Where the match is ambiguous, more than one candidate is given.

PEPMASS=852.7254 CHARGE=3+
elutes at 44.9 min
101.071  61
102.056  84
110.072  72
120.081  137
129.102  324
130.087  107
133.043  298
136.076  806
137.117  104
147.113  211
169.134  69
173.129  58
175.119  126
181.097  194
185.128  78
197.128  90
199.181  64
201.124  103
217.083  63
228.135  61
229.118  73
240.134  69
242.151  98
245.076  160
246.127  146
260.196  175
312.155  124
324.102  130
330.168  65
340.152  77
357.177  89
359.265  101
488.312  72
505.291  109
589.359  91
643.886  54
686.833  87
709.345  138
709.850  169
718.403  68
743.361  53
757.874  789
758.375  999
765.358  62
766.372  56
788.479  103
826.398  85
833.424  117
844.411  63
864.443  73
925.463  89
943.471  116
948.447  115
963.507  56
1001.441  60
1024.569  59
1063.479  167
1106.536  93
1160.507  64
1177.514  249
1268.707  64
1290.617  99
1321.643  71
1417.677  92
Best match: EDIQKETVYC(cam)LNDDDETEVLK - almost certain, 99%
Modifications: carbamidomethylation on C10 | Precursor mass error: -1.6 ppm | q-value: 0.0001 | Protein: X-ray repair cross-complementing protein 5 (XRCC5, P13010) | Position in protein: 287-307 | Organism: Homo sapiens
Fragment assignments: 136.076 [imm(Y)], 129.102 [y_1-H2O], 133.043 [imm(C(cam))], 1177.514 [y_10], 147.113 [y_1], 260.196 [y_2], 1063.479 [y_9], 245.076 [b_2], 833.424 [y_7], 943.471 [b_8], 948.447 [y_8], 130.087 [y_1-NH3], 359.265 [y_3], 1290.617 [y_11], 1106.536 [b_9], 589.359 [y_5], 925.463 [b_8-H2O], 357.177 [internal-DIQ], 826.398 [b_7-H2O], 102.056 [a_1], 340.152 [b_3-H2O], 488.312 [y_4], 718.403 [y_6], 330.168 [a_3], 1160.507 [y_10-NH3], 217.083 [a_2], 844.411 [b_7], 101.071 [imm(Q)], 743.361 [b_6]

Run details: Sample organism: Homo sapiens. Recorded for this sample: strain: HEK293T; material: nuclear extract pull-down; extract: mononucleosome pull-down, in-gel digest; bait: H2AK119ub1 mononucleosome and unmodified H2A mononucleosome mixed. The digesting enzyme was trypsin. Acquisition: HCD on Q Exactive.